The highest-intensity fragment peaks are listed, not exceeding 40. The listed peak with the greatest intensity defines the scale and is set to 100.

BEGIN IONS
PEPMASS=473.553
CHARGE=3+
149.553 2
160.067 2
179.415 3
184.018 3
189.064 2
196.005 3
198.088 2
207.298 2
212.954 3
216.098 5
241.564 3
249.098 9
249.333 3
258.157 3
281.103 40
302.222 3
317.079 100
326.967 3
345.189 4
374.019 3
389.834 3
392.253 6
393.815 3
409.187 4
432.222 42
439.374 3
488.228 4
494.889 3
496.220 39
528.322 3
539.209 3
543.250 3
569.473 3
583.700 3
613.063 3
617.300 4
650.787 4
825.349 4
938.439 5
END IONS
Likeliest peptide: TNQHLGSGQSSM(ox)R (very likely)
Chemical formula: C54H91N21O22S
Monoisotopic mass: 1417.6368 Da
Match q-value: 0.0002
Protein's organism: Mus musculus
Precursor neutral mass: 1417.637 Da
Residues the ladder does not order: T1-N2, Q3-H4, G6-Q9, S11-R13
Ions assigned:
198.088: b2-H2O
216.098: b2
258.157: y2-CH4SO
345.189: y3-CH4SO
409.187: y3
432.222: y4-CH4SO
496.220: y4
617.300: y6-CH4SO
650.787: y12-NH3^2
825.349: y8
938.439: y9

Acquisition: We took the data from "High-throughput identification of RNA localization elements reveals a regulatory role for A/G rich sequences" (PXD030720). The sample under study is from Mus musculus. Recorded for this sample: material: RNA pull-down eluate from differentiated neuronal cell lysate; extract: desthiobiotinylated RNA affinity purification. Digestion: trypsin. Mass spectrometer used: Q Exactive HF. Note that fragments of known charge are reported as if singly charged.